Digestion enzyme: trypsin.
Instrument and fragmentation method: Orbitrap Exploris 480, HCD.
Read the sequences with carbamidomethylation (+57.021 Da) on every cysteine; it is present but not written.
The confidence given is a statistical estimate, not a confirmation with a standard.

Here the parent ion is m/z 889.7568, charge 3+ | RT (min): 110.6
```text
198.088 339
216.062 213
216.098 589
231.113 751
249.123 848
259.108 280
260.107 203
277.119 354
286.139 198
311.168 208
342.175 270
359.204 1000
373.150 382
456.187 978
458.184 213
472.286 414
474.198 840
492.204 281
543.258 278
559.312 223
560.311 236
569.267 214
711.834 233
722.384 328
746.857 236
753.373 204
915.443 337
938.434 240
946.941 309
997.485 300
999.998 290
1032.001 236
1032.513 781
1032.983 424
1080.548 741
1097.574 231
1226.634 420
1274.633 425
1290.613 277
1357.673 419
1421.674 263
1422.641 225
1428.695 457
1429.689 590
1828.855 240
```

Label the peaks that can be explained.
| m/z | ion |
|---|---|
| 198.088 | internal NT-H2O |
| 216.098 | internal NT |
| 249.123 | a2 |
| 259.108 | b2-H2O |
| 277.119 | b2 |
| 286.139 | internal AVD |
| 342.175 | y3-NH3 |
| 359.204 | y3 |
| 373.150 | b3-H2O |
| 472.286 | y4 |
| 474.198 | b4-H2O |
| 492.204 | b4 |
| 559.312 | y5 |
| 722.384 | y6 |
| 746.857 | y14^2+ |
| 938.434 | y18-NH3^2+ |
| 946.941 | y18^2+ |
| 1032.001 | y20^2+ |
| 1080.548 | y10 |
| 1274.633 | y12 |
| 1357.673 | y13-CH4SO |
| 1421.674 | y13 |
| 1828.855 | y18-CH4SO |

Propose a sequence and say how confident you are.
- EFNTIAVDDGIAM[Oxidation]GHGGMLYSLPSR | almost certain, 98%

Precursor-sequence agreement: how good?
The calculated m/z equals 889.7562; accordingly, the error equals +0.6 ppm.

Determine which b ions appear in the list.
b2 and b4.

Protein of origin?
Dihydroxy-acid dehydratase (ilvD, Q1LEH9), residues 73 to 97.